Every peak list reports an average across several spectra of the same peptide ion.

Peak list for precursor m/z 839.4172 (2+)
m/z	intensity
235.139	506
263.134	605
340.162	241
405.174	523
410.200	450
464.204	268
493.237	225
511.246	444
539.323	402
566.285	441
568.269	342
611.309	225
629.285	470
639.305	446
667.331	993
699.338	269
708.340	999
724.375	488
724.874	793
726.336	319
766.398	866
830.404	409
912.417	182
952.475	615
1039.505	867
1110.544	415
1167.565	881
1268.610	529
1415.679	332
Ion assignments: y13(2+) at 708.340; y6 at 667.331; y11 at 1167.565; y9 at 1039.505; y7 at 766.398; y8 at 952.475; b2 at 263.134; y12 at 1268.610; a2 at 235.139; b3 at 410.200; b6 at 639.305; b4 at 511.246; y5 at 566.285; y10 at 1110.544; p-H2O(2+) at 830.404; b5 at 568.269; y13 at 1415.679; b7 at 726.336; y13-H2O(2+) at 699.338; b4-H2O at 493.237; a6 at 611.309; b8 at 912.417
First choice: YVFTGASWVTSAFNK [99%]
PTMs: none
Chemical formula: C80H112N18O22
Monoisotopic mass: 1676.8199 Da
Explained intensity: 78%
Residues the ladder does not order: Y1-V2, S11-K15

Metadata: This sample is of Zea mays origin. Note that fragmentation was by CID.